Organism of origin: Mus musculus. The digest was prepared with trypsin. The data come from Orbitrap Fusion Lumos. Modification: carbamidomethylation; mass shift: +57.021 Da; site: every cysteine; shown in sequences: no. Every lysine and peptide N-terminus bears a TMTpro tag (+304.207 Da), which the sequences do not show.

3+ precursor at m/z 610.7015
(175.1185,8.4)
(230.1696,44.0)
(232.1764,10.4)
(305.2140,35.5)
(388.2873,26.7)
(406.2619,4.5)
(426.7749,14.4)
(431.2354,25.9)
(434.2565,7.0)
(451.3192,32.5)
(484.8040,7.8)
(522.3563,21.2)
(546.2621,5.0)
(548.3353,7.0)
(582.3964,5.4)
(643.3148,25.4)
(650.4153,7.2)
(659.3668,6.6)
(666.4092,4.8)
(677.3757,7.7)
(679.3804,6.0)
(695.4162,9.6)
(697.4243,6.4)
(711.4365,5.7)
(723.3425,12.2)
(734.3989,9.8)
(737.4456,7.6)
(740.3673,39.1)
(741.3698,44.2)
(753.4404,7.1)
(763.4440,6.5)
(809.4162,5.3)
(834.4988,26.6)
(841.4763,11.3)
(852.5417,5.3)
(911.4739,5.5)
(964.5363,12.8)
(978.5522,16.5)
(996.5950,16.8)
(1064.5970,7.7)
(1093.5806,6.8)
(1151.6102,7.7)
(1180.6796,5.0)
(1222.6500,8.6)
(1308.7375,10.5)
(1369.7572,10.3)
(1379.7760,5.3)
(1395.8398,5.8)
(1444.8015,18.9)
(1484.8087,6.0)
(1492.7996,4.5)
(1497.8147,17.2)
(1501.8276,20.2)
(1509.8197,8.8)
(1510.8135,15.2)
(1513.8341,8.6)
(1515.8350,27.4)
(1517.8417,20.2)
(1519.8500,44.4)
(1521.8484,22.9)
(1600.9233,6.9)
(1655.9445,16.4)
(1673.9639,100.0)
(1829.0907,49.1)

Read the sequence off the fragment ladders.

The precursor at m/z 610.7015 with charge 3+ has a neutral mass of 1829.083 Da.

y fragments, read from the C-terminus, starting with one water and one proton (19.018):
y1 451.3192: +432.3014 = K(+304.21)
y2 522.3563: +71.0371 = A
y3 650.4153: +128.0590 = Q
y4 737.4456: +87.0303 = S
y5 834.4988: +97.0532 = P
y7 978.5522: +144.0534 = a gap, perhaps G + S
y8 1093.5806: +115.0284 = D
MH+ - last y ion: 736.51 = K(+304.21) with the terminal +304.21

Here is the b series, read from the N-terminus and starting from a proton (1.007):
b2 852.5417: +851.5344 = a gap, perhaps D + K(+304.21), after taking off the terminal +304.21
b4 996.5950: +144.0533 = a gap, perhaps G + S
b6 1180.6796: +184.0846 = a gap, perhaps P + S
b7 1308.7375: +128.0579 = Q
b8 1379.7760: +71.0385 = A
From the end of the b ladder to the whole peptide (MH+, less water): 432.30 = K(+304.21)

The steps fix KD(144.0533 Da)PSQAK, where a mass stands for residues that they leave open.

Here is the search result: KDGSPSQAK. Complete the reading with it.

144.0533 Da is GS, whose residues add up to 144.053.
The peptide's calculated mass is 1829.083 Da.

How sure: high, 99%
Identified fragments: 305.21 [tag ion], 451.32 [y1], 834.50 [y5], 522.36 [y2], 996.60 [b4], 978.55 [y7], 426.77 [b2^2], 1308.74 [b7], 737.45 [y4], 650.42 [y3], 1093.58 [y8], 852.54 [b2], 1379.78 [b8], 1180.68 [b6]